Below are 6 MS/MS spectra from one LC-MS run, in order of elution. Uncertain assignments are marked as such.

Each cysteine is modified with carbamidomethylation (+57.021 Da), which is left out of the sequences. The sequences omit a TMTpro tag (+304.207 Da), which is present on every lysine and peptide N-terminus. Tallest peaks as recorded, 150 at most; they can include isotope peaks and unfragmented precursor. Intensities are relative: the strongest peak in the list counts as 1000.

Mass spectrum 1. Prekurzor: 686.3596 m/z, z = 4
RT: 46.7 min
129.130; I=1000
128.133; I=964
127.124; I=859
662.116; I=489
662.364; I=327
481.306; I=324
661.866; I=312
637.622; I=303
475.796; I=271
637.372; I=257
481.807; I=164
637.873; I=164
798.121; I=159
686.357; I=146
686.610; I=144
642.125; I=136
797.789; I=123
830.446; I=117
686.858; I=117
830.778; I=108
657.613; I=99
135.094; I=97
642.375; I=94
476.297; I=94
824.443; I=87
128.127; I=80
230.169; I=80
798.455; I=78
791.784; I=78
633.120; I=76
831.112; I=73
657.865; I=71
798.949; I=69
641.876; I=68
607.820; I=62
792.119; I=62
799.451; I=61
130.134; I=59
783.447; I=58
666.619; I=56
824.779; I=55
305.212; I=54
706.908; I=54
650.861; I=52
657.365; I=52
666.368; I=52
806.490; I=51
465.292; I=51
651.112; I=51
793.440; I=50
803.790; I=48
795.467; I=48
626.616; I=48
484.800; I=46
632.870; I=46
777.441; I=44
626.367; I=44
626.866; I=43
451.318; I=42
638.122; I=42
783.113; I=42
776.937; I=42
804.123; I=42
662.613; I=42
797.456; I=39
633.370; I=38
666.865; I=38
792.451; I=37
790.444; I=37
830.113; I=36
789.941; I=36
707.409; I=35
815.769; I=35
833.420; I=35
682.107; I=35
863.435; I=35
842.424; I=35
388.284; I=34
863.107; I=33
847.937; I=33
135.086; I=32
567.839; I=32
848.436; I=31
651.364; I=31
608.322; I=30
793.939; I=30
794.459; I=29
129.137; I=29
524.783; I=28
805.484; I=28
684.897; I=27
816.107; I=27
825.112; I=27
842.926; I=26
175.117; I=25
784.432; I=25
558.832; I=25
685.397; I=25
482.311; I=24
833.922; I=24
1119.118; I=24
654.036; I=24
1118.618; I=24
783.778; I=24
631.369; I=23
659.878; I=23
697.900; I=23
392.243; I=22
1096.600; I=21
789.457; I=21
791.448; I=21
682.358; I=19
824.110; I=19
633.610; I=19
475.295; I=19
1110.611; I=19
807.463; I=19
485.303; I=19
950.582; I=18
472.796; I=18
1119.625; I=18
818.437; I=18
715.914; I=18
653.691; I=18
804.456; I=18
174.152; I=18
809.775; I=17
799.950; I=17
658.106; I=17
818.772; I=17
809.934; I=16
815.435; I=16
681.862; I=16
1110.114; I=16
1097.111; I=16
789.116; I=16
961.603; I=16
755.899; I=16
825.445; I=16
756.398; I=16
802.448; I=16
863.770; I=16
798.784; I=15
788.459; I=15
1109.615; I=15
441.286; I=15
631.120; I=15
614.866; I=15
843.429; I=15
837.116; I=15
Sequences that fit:
- SGKS[Phospho]PSPSPTS[Phospho]PGSLRK, 0.75
- SGKS[Phospho]PSPSPT[Phospho]SPGSLRK, 0.10
Precursor neutral mass: 2741.409 Da
Peak annotations (best match):
- y1, 451.318
- y6, 961.603
- y6++, 481.306
- y11++, 755.899
- y13++, 847.937
- b1, 392.243
- b3++, 441.286
- b4++, 524.783
- y6-NH3++, 472.796
- y9-H3PO4++, 614.866
- y11-H3PO4++, 706.908
- b4-H3PO4, 950.582
- b4-H3PO4++, 475.796
- b6-H3PO4++, 567.839
- b6-H2O++, 607.820
- b8-H3PO4++, 659.878
- b11-H3PO4++, 842.424
- prec-H3PO4++++, 661.866
- prec-H2O++++, 681.862
- prec-NH3++++, 682.107
- prec++++, 686.357
- tag ion, 305.212
- tag reporter, 127.124
- tag reporter, 128.127
- tag reporter, 128.133
- tag reporter, 129.130
- tag reporter, 129.137
- tag reporter, 130.134
- b4-H3PO4++ isotope, 476.297
- y6++ isotope, 481.807
- y6++ 2nd isotope, 482.311
- b6-H2O++ isotope, 608.322
- prec-H3PO4++++ isotope, 662.116
- prec-H3PO4++++ 2nd isotope, 662.364
- prec-H3PO4++++ 3rd isotope, 662.613
- prec-NH3++++ isotope, 682.358
- prec++++ isotope, 686.610
- prec++++ 2nd isotope, 686.858
- y11-H3PO4++ isotope, 707.409
- y11++ isotope, 756.398
- b11-H3PO4++ isotope, 842.926
- b11-H3PO4++ 2nd isotope, 843.429
- y13++ isotope, 848.436

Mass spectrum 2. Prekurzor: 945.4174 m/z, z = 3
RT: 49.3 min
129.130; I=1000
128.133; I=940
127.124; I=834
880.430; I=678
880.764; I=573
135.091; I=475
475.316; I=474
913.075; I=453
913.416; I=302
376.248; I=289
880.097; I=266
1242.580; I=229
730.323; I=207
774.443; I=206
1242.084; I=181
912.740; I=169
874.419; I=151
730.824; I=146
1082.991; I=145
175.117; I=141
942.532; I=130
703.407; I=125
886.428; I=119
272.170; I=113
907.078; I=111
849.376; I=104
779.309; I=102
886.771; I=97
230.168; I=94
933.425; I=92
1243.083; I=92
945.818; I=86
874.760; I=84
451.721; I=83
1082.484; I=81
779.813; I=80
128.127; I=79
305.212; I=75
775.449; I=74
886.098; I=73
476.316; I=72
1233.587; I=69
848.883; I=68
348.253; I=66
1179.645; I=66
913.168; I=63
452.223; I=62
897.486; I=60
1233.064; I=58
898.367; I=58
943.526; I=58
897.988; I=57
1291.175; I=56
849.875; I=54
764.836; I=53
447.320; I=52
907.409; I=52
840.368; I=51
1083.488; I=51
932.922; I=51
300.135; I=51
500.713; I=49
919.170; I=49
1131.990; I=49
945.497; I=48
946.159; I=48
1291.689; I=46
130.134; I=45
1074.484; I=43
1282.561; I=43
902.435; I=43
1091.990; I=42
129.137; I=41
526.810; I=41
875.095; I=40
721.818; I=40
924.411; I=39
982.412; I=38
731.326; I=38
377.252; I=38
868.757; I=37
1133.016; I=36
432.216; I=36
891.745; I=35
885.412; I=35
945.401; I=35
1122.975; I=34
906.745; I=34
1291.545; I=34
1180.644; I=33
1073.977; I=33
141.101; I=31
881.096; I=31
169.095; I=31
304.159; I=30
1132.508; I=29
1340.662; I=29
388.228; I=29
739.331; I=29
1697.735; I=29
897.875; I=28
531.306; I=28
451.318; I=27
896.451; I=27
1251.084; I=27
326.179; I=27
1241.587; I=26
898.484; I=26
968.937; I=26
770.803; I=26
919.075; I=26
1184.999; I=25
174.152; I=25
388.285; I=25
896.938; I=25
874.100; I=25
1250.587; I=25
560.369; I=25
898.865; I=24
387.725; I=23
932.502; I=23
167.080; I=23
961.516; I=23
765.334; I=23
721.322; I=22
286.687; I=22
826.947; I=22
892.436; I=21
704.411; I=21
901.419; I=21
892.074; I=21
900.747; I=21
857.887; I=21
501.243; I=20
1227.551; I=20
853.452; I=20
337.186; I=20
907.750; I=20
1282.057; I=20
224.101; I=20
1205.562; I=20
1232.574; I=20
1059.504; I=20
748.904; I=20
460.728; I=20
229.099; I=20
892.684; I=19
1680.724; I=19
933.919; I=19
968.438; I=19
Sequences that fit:
- AVPMAPAPAS[Phospho]PGSSNDSSARS[Phospho]QER, 0.50
- AVPMAPAPAS[Phospho]PGSSNDSS[Phospho]ARSQER, 0.20
- AVPMAPAPAS[Phospho]PGSSNDS[Phospho]SARSQER, 0.15
Precursor neutral mass: 2833.230 Da
Peak annotations (best match):
- y1, 175.117
- y2, 304.159
- y3, 432.216
- y8++, 500.713
- y14++, 779.309
- b1, 376.248
- b2, 475.316
- b4, 703.407
- b5, 774.443
- b7, 942.532
- y8-H3PO4, 902.435
- y8-H3PO4++, 451.721
- y14-H3PO4++, 730.323
- y14-NH3++, 770.803
- b10-H3PO4, 1179.645
- a1, 348.253
- a2, 447.320
- PMA internal, 300.135
- APAP internal, 337.186
- tag ion, 305.212
- tag reporter, 127.124
- tag reporter, 128.127
- tag reporter, 128.133
- tag reporter, 129.130
- tag reporter, 129.137
- tag reporter, 130.134
- b1 isotope, 377.252
- y8-H3PO4++ isotope, 452.223
- b2 isotope, 476.316
- b4 isotope, 704.411
- y14-H3PO4++ isotope, 730.824
- y14-H3PO4++ 2nd isotope, 731.326
- b5 isotope, 775.449
- y14++ isotope, 779.813
- b10-H3PO4 isotope, 1180.644

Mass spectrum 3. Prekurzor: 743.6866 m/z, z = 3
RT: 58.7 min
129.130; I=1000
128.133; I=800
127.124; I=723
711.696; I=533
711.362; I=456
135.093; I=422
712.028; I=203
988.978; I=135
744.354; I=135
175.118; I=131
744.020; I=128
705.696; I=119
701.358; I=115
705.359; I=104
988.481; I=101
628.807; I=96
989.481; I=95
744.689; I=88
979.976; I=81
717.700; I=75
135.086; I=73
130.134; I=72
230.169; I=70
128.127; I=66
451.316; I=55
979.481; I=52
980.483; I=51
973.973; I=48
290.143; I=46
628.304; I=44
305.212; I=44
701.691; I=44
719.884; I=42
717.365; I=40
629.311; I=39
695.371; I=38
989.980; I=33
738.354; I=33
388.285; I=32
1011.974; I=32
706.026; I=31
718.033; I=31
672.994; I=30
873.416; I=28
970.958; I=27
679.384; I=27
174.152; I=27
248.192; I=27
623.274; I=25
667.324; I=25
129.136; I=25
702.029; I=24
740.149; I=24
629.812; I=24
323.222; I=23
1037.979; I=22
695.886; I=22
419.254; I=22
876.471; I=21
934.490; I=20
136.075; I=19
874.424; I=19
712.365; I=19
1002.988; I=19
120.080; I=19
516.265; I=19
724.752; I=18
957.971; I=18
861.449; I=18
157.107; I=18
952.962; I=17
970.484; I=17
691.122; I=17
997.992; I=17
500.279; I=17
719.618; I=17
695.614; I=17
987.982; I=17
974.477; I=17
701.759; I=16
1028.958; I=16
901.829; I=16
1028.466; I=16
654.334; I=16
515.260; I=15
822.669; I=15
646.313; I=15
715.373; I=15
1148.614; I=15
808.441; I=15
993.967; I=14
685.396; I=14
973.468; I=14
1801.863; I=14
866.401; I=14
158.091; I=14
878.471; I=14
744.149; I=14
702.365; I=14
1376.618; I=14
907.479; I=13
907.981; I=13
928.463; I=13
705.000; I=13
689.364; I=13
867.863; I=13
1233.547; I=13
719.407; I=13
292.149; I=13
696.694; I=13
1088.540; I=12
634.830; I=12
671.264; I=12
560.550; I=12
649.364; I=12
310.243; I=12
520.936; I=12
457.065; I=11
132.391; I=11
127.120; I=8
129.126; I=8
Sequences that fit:
- NITSSS[Phospho]PERHIFGEDR, 0.55
- NITS[Phospho]SSPERHIFGEDR, 0.15
- NITSS[Phospho]SPERHIFGEDR, 0.10
- NIT[Phospho]SSSPERHIFGEDR, 0.10
Precursor neutral mass: 2228.038 Da
Peak annotations (best match):
- y1, 175.118
- y2, 290.143
- y5, 623.274
- y7, 873.416
- y8++, 515.260
- y10++, 628.304
- b1, 419.254
- y1-H2O, 157.107
- y1-NH3, 158.091
- b6-H3PO4, 876.471
- imm(F), 120.080
- tag ion, 305.212
- tag reporter, 127.120
- tag reporter, 127.124
- tag reporter, 128.127
- tag reporter, 128.133
- tag reporter, 129.126
- tag reporter, 129.130
- tag reporter, 129.136
- tag reporter, 130.134
- y7 isotope, 874.424

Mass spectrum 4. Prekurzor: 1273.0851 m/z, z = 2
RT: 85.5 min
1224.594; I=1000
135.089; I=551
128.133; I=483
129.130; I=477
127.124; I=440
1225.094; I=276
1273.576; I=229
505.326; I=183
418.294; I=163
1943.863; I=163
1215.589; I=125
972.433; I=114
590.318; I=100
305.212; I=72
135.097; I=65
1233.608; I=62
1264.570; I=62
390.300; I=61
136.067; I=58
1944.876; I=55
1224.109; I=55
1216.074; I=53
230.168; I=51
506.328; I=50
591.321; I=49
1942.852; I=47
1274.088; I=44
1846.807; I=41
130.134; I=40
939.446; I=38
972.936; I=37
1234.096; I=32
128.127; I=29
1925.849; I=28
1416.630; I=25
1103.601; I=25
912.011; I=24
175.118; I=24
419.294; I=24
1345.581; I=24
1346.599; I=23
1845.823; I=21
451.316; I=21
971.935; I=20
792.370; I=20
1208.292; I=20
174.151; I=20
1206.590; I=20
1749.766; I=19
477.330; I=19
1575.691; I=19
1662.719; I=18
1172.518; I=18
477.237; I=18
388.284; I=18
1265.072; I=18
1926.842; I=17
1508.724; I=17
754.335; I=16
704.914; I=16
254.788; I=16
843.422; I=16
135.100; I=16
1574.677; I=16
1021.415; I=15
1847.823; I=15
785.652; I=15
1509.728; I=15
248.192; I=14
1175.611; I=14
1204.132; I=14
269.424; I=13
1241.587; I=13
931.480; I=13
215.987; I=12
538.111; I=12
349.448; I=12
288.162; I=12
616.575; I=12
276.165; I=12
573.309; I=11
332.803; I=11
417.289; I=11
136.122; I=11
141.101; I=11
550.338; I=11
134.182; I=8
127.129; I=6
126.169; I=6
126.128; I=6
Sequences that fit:
- LSPPSSSAAS[Phospho]SYSFSDLNSTR, 0.40
- LSPPSSSAASS[Phospho]YSFSDLNSTR, 0.35
- LSPPSSSAASSYS[Phospho]FSDLNSTR, 0.20
Precursor neutral mass: 2544.156 Da
Peak annotations (best match):
- y1, 175.118
- y2, 276.165
- y4, 477.237
- y5, 590.318
- y7, 792.370
- y8, 939.446
- b1, 418.294
- b2, 505.326
- y10-NH3, 1172.518
- y12-H3PO4, 1345.581
- y13-H3PO4, 1416.630
- y15-H3PO4, 1574.677
- y18-H3PO4, 1845.823
- y19-H3PO4, 1942.852
- y19-H3PO4++, 971.935
- b13-H3PO4, 1508.724
- a1, 390.300
- a2, 477.330
- prec-H3PO4++, 1224.109
- prec-NH3++, 1264.570
- tag ion, 305.212
- tag reporter, 126.128
- tag reporter, 127.124
- tag reporter, 127.129
- tag reporter, 128.127
- tag reporter, 128.133
- tag reporter, 129.130
- tag reporter, 130.134
- b1 isotope, 419.294
- b2 isotope, 506.328
- y5 isotope, 591.321
- prec-NH3++ isotope, 1265.072
- b13-H3PO4 isotope, 1509.728
- y15-H3PO4 isotope, 1575.691

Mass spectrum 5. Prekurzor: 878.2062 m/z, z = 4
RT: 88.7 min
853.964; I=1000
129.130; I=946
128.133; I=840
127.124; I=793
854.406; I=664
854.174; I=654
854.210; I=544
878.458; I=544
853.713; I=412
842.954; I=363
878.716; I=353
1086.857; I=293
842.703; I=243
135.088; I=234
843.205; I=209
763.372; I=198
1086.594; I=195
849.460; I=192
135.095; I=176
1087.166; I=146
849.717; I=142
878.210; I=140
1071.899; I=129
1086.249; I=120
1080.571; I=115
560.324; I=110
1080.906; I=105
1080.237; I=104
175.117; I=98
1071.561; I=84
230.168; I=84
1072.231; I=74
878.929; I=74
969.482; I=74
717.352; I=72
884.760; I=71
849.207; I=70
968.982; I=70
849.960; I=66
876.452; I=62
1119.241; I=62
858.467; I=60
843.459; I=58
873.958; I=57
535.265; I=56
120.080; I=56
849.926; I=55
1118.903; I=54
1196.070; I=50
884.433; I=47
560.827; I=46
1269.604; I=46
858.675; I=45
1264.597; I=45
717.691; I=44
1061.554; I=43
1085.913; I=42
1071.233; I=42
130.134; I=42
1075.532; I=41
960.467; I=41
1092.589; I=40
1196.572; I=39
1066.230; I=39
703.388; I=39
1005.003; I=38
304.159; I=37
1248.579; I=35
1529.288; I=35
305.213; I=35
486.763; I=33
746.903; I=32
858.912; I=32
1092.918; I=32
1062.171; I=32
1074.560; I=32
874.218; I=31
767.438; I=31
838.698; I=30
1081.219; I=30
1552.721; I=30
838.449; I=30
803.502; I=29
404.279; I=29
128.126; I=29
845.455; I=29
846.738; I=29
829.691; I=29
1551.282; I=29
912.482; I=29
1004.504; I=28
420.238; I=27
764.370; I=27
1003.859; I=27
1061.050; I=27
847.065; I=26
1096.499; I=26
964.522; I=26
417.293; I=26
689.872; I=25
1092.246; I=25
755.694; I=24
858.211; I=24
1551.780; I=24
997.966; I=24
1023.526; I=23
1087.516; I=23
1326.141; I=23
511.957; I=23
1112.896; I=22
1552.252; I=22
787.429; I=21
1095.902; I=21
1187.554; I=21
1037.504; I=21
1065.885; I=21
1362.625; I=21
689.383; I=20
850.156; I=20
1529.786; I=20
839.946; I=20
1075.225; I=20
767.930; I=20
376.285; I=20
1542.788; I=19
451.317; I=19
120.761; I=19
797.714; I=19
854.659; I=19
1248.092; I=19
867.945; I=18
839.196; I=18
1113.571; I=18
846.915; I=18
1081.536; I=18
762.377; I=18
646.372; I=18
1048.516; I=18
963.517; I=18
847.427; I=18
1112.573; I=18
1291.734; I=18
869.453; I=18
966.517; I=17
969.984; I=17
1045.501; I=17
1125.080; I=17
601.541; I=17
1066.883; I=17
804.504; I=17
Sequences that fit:
- VLFRPSDTANSSNQDALSSNTS[Phospho]LKLR, 0.30
- VLFRPSDTANSSNQDALSS[Phospho]NTSLKLR, 0.25
- VLFRPSDTANSSNQDALS[Phospho]SNTSLKLR, 0.20
- VLFRPSDTANSSNQDALSSNT[Phospho]SLKLR, 0.10
Precursor neutral mass: 3508.796 Da
Peak annotations (best match):
- y1, 175.117
- y4++, 417.293
- y11++, 787.429
- b1, 404.279
- b7++, 560.324
- b9, 1291.734
- b9++, 646.372
- b10++, 703.388
- b11++, 746.903
- b15++, 968.982
- b16++, 1004.504
- b17++, 1061.050
- b25+++, 1112.573
- b4-NH3, 803.502
- b15-NH3++, 960.467
- a1, 376.285
- prec-H3PO4++++, 853.713
- prec-NH3++++, 873.958
- prec++++, 878.210
- imm(F), 120.080
- tag ion, 305.213
- tag reporter, 127.124
- tag reporter, 128.126
- tag reporter, 128.133
- tag reporter, 129.130
- tag reporter, 130.134
- b7++ isotope, 560.827
- b4-NH3 isotope, 804.504
- prec-H3PO4++++ isotope, 853.964
- prec-H3PO4++++ 2nd isotope, 854.210
- prec++++ isotope, 878.458
- prec++++ 2nd isotope, 878.716
- b15++ isotope, 969.482
- b15++ 2nd isotope, 969.984
- b16++ isotope, 1005.003
- b17++ isotope, 1061.554

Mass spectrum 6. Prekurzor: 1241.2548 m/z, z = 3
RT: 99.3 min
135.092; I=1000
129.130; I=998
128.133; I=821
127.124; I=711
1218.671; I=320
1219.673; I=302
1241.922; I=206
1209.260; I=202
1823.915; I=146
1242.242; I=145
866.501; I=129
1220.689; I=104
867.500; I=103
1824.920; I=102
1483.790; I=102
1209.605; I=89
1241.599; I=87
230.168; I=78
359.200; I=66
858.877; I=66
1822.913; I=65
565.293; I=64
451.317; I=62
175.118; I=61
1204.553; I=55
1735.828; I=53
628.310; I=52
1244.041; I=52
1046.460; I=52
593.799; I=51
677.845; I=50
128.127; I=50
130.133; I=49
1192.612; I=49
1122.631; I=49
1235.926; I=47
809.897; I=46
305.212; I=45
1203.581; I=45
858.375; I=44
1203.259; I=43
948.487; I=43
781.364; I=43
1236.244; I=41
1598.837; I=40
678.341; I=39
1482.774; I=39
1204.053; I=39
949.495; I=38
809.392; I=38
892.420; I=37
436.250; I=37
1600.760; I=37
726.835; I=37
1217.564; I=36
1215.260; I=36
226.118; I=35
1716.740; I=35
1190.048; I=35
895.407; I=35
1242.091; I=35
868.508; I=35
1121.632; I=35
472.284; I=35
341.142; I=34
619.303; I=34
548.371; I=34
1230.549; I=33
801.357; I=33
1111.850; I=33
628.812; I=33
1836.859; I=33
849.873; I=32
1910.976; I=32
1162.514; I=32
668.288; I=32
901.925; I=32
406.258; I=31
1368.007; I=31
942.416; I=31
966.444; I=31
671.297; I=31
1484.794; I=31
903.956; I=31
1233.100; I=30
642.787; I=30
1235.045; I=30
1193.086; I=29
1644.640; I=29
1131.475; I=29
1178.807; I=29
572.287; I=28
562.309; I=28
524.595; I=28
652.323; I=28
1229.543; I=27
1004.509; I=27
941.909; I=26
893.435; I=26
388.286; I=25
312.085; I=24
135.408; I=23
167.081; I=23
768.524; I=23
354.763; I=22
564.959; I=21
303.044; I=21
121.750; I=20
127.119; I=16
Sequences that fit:
- TSS[Phospho]DSALHTSVMNPSPQDTYPGPTPPSILPSR, 0.45
- TS[Phospho]SDSALHTSVMNPSPQDTYPGPTPPSILPSR, 0.25
- TSSDS[Phospho]ALHTSVMNPSPQDTYPGPTPPSILPSR, 0.20
Precursor neutral mass: 3720.743 Da
Peak annotations (best match):
- y1, 175.118
- y3, 359.200
- y4, 472.284
- y8, 866.501
- y11, 1121.632
- y12, 1218.671
- y14, 1482.774
- y17, 1822.913
- b1, 406.258
- b7, 1046.460
- b9++, 642.787
- b12++, 801.357
- b13++, 858.375
- b3-H3PO4, 562.309
- b7-H3PO4, 948.487
- b9-H3PO4++, 593.799
- b11-H2O++, 726.835
- b13-H3PO4++, 809.392
- b13-NH3++, 849.873
- b15-NH3++, 941.909
- PQD internal, 341.142
- tag ion, 305.212
- tag reporter, 127.119
- tag reporter, 127.124
- tag reporter, 128.127
- tag reporter, 128.133
- tag reporter, 129.130
- tag reporter, 130.133
- b13-H3PO4++ isotope, 809.897
- b13++ isotope, 858.877
- y8 isotope, 867.500
- y8 2nd isotope, 868.508
- b15-NH3++ isotope, 942.416
- b7-H3PO4 isotope, 949.495
- y12 isotope, 1219.673

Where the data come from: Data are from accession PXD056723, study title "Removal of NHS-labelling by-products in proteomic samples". The study's record names Homo sapiens and Bos taurus. The study develops a post-labelling treatment to reverse over-labelling of serine, threonine and tyrosine residues by NHS-ester isobaric (TMT) reagents, aiming to improve identification and quantitation. A BSA/casein digest was treated with methanol, ammonium hydroxide, hydroxylamine or methylamine, and TMTpro-labelled Expi293 human cell peptides were quenched with Tris, hydroxylamine or methylamine, then pooled and phospho-enriched to test compatibility with phosphopeptides. Tryptic digests labelled with TMTpro, quenched/treated with Tris, hydroxylamine or methylamine (or methanol, ammonium hydroxide for protein mix, 3 h); channels pooled and phosphopeptides enriched with magnetic Zr IMAC beads; LC-MS/MS on Orbitrap Ascend. Experimental condition: strain: Expi293; material: cell line tryptic peptides; treatment: pooled quench conditions; extract: phosphopeptide enriched (Zr IMAC); pooled channels: Tris, hydroxylamine, methylamine quench. Proteolysis: trypsin. Spectra were acquired by HCD fragmentation; the instrument was Orbitrap Ascend.